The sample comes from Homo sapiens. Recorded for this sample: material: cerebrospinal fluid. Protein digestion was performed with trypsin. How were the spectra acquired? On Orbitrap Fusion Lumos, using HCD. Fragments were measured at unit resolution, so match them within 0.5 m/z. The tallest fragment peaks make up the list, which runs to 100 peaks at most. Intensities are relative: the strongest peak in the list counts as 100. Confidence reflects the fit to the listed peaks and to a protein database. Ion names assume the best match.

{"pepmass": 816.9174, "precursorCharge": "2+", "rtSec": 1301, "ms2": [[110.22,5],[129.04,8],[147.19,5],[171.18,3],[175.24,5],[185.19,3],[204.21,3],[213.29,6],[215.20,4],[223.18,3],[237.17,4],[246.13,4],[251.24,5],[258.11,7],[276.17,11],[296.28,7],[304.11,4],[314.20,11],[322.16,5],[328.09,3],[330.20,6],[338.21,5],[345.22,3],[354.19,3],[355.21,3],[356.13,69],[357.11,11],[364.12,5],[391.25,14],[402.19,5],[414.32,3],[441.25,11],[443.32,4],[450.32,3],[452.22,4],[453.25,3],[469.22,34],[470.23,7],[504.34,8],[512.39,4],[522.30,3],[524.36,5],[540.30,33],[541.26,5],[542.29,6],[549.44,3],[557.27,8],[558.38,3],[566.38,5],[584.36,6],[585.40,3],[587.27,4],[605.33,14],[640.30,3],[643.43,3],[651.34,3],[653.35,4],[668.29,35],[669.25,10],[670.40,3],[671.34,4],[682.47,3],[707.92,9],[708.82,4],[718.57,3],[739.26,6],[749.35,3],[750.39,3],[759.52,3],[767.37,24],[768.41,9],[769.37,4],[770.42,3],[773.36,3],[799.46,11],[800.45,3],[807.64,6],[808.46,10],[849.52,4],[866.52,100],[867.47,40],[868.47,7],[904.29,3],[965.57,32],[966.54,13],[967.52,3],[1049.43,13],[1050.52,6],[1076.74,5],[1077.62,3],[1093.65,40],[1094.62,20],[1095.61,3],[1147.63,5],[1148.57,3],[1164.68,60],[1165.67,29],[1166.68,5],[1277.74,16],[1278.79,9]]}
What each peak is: 866.52 [y8] | 356.13 [b3] | 1164.68 [y11] | 1093.65 [y10] | 867.47 [y8 M+1] | 668.29 [b6] | 469.22 [b4] | 540.30 [b5] | 965.57 [y9] | 1165.67 [y11 M+1] | 767.37 [b7] | 1094.62 [y10 M+1] | 1277.74 [y12] | 966.54 [y9 M+1] | 357.11 [b3 M+1] | 441.25 [a4] | 669.25 [b6 M+1] | 768.41 [b7 M+1] | 707.92 [y13²⁺] | 1278.79 [y12 M+1] | 470.23 [b4 M+1] | 541.26 [b5 M+1] | 338.21 [b3-H2O] | 1147.63 [y11-NH3] | 110.22 [immonium H] | 175.24 [y1] | 849.52 [y8-NH3] | 246.13 [y2] | 522.30 [b5-H2O] | 640.30 [a6] | 651.34 [b6-NH3] | 1148.57 [y11-NH3 M+1] | 328.09 [a3] | 749.35 [b7-H2O] | 345.22 [y3] | 682.47 [y6]
Candidates:
1. DCHLAQVPSHTVVAR | 99%
Mods: none
Precursor mass error: +0.0 ppm
Cleavages seen: 10 of 14
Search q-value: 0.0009
Species: Homo sapiens
Order not shown by the fragments: D1-C2, P8-S9, H10-V12